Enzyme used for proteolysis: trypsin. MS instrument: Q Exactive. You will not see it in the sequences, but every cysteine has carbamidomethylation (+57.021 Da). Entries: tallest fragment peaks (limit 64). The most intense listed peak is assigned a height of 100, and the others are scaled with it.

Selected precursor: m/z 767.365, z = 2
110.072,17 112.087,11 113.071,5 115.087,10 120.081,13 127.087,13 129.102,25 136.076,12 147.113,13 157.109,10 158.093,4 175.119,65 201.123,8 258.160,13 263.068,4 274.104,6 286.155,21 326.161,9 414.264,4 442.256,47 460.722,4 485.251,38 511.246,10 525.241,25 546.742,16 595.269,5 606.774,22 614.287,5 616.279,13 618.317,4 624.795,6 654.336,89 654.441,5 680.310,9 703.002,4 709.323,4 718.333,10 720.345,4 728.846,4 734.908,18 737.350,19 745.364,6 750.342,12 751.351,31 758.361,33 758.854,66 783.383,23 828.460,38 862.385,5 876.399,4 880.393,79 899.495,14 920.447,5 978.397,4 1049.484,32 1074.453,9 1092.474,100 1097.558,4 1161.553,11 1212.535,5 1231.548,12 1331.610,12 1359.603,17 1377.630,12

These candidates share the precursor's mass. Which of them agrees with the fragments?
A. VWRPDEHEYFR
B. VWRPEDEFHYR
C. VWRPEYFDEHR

Best fit: A
Totals of matched b and y ions: 20 for A, 10 for B and 8 for C.

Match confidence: 99%
Interpreted peaks: {"110.072": "immonium H", "112.087": "immonium R-NH3", "120.081": "immonium F", "136.076": "immonium Y", "157.109": "y1-H2O", "158.093": "y1-NH3", "175.119": "y1", "258.160": "a2", "286.155": "b2", "414.264": "a3", "442.256": "b3", "460.722": "b7++", "485.251": "y3", "525.241": "b8++", "546.742": "y8++", "606.774": "b9++", "614.287": "y4", "616.279": "y9-NH3++", "624.795": "y9++", "654.336": "b5", "680.310": "b10++", "709.323": "y10-NH3++", "751.351": "y5", "758.361": "parent-H2O++", "758.854": "parent-NH3++", "783.383": "b6", "862.385": "y6-H2O", "880.393": "y6", "920.447": "b7", "978.397": "y7-NH3", "1049.484": "b8", "1074.453": "y8-H2O", "1092.474": "y8", "1212.535": "b9", "1231.548": "y9-NH3", "1331.610": "a10", "1359.603": "b10"}